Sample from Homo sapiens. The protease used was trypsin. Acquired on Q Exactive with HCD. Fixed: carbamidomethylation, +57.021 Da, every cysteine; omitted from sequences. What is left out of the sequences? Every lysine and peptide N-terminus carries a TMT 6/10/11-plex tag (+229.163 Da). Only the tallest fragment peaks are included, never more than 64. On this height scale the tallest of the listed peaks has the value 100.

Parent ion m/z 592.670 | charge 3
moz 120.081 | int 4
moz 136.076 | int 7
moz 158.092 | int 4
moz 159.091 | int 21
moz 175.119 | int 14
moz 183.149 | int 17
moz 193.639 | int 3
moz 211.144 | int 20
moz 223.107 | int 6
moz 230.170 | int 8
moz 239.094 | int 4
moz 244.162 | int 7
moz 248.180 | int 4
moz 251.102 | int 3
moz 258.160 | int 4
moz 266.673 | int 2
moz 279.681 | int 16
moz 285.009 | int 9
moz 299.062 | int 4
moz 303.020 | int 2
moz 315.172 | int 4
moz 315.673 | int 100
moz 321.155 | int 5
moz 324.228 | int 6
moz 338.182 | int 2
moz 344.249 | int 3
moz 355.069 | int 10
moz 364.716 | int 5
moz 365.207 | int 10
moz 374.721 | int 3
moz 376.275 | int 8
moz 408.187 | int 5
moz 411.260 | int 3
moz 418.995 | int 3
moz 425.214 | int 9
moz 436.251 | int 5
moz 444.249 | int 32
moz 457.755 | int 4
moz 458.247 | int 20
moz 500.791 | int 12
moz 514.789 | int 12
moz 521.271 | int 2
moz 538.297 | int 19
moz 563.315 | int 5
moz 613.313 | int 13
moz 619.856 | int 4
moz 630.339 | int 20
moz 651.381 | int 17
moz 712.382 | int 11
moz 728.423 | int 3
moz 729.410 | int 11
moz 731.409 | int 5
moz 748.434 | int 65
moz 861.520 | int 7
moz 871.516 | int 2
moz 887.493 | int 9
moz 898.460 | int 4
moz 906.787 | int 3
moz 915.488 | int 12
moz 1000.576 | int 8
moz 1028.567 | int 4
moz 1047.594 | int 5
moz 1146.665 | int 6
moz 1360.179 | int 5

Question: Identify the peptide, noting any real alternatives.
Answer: REDVWLPLISYR, 0.99

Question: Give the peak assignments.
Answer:
b3++	315.673
y6	748.434
imm(W)	159.091
b5++	458.247
int. LP	211.144
b3	630.339
y4	538.297
y5	651.381
int. LP-CO	183.149
y1	175.119
b3-NH3	613.313
b5	915.488
b6++	514.789
b4	729.410
b4-NH3	712.382
b4++	365.207
a5	887.493
y3	425.214
a6	1000.576
tag ion	230.170
y7	861.520
imm(Y)	136.076
int. LPL	324.228
int. SY-CO	223.107
y9	1146.665
b7++	563.315
y2-NH3	321.155
y3-NH3	408.187
y6-NH3	731.409
y8	1047.594
b8++	619.856
y1-NH3	158.092
b2++	258.160
b6	1028.567
b5-NH3	898.460
y6++	374.721
b1++	193.639
int. SY	251.102
int. PLIS	411.260
y2	338.182
y4-NH3	521.271

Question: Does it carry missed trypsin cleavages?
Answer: Missed cleavage count: 1; located after R1.

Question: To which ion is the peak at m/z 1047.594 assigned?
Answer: Ion: y8. m/z: 1047.594. Corresponds to the last 8 residues (WLPLISYR), charge 1+.